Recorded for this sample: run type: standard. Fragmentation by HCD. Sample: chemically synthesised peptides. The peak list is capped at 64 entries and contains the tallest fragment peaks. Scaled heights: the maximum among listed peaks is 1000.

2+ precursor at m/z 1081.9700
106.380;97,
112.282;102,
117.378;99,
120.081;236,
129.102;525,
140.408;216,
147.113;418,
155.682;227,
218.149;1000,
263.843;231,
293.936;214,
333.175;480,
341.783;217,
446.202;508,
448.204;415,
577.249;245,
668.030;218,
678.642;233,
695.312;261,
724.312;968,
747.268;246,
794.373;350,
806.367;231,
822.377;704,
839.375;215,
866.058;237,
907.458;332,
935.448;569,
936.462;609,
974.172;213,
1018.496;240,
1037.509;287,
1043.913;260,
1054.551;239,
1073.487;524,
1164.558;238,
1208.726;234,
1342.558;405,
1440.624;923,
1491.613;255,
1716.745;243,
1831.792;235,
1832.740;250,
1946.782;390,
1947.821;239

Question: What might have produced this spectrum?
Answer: SSRDNYVLTQC[Carbamidomethyl]DFEDDAK
Confidence: 0.99
Close rivals: -

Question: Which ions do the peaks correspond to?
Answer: 218.149 y_2 | 724.312 y_6 | 1440.624 y_12 | 822.377 b_7 | 935.448 b_8 | 129.102 y_1-H2O | 446.202 b_4 | 333.175 y_3 | 147.113 y_1 | 448.204 y_4 | 794.373 a_7 | 907.458 a_8 | 1832.740 y_15 | 577.249 y_5 | 1018.496 b_9-H2O | 1164.558 b_10 | 120.081 immonium F

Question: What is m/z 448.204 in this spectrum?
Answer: It is y_4 at m/z 448.204: the last 4 residues (DDAK), charge 1+.